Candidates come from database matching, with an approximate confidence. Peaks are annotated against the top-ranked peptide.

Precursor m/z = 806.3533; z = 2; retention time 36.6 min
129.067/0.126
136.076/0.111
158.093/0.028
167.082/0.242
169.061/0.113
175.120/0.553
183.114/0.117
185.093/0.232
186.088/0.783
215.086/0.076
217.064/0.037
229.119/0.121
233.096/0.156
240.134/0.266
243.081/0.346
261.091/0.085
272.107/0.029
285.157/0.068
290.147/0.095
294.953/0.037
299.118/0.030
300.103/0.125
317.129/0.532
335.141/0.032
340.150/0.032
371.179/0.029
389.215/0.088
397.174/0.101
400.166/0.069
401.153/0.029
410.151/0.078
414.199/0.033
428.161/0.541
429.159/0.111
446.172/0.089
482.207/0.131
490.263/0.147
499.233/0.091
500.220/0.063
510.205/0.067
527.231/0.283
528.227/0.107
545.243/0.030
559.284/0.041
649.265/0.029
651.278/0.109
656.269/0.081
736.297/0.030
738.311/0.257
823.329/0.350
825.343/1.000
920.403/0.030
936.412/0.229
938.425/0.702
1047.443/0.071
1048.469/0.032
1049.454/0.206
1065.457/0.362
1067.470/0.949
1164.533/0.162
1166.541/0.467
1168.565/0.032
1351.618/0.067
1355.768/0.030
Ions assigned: {"y1 +R": 175.12, "y2 +D": 290.15, "y3 +V": 389.22, "y4 +T": 490.26, "b2 +EM": 261.09, "b4 +GQ": 446.17, "b5 +V": 545.24, "y1-NH3": 158.09, "y9-H2O": 1048.47, "y9-NH3": 1049.45, "b2-H2O": 243.08, "b3-H2O": 300.10, "b4-H2O": 428.16, "b5-H2O": 527.23, "b6-H2O": 656.27, "a2": 233.10, "internal GQV": 285.16, "internal MGQ": 317.13, "internal GQVE": 414.20}
Best hit: EMGQVEISSC[+57.0215]TVDR with an M+1 precursor
Reliability: highly likely, 85%
Modifications: carbamidomethylation on C10; Formula: C63H107N19O26S2; Cleavages seen: 7 of 13; Measured neutral mass: 1610.692 Da (M+1 peak); Order not fixed by the main ion series: E1-M2, G3-Q4, E6-C10

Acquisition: The sample was sourced from Homo sapiens. The protease used was trypsin. Fragmentation mode: HCD.